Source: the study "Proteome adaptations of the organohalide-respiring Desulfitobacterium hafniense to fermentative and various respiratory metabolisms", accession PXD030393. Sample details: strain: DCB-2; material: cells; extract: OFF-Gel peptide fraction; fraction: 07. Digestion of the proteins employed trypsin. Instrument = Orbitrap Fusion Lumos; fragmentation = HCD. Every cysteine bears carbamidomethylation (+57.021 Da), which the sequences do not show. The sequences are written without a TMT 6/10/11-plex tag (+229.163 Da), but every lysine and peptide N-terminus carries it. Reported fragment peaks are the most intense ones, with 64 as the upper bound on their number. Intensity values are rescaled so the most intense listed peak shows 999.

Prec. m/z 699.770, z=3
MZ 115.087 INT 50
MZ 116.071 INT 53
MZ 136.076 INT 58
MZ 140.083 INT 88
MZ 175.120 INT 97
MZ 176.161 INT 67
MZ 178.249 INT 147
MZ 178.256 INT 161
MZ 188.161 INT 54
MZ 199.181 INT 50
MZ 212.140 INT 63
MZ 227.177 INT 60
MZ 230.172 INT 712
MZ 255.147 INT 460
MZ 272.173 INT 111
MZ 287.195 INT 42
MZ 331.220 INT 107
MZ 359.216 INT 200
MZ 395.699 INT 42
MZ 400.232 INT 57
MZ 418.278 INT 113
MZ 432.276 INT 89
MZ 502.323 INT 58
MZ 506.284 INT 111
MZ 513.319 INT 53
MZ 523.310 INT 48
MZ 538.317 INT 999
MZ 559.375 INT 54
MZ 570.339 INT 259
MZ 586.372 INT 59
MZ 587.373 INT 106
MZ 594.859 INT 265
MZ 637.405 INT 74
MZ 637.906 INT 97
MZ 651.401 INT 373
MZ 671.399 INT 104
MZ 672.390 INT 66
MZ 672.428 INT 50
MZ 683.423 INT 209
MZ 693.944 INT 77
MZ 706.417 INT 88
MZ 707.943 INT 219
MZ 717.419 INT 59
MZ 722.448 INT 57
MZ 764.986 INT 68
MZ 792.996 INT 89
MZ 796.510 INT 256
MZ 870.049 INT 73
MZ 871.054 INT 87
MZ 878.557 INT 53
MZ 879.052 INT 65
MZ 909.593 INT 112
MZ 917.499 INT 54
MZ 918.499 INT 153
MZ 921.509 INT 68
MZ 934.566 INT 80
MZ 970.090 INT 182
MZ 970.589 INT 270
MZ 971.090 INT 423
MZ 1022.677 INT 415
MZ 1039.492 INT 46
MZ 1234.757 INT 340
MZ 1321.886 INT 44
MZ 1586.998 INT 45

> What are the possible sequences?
{"EFKPDLLLIGLGAPR": "almost certain, 99%"}

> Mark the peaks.
* 538.317 = b5^2
* 230.172 = whole tag
* 255.147 = y2-NH3
* 1022.677 = y10
* 651.401 = b7^2
* 1234.757 = y12
* 594.859 = b6^2
* 570.339 = y6
* 796.510 = y8
* 707.943 = b8^2
* 683.423 = y7
* 359.216 = b1
* 909.593 = y9
* 272.173 = y2
* 506.284 = b2
* 331.220 = a1
* 175.120 = y1
* 792.996 = b10^2
* 432.276 = b3^2
* 870.049 = y14^2
* 227.177 = LL internal
* 717.419 = FKPD internal
* 400.232 = y4
* 513.319 = y5
* 199.181 = LL-CO internal

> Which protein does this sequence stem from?
N-acetylglucosaminyldiphosphoundecaprenol N-acetyl-beta-D-mannosaminyltransferase (Dhaf_4762, B8FZ05), residues 150 to 164.

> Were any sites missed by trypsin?
No, none.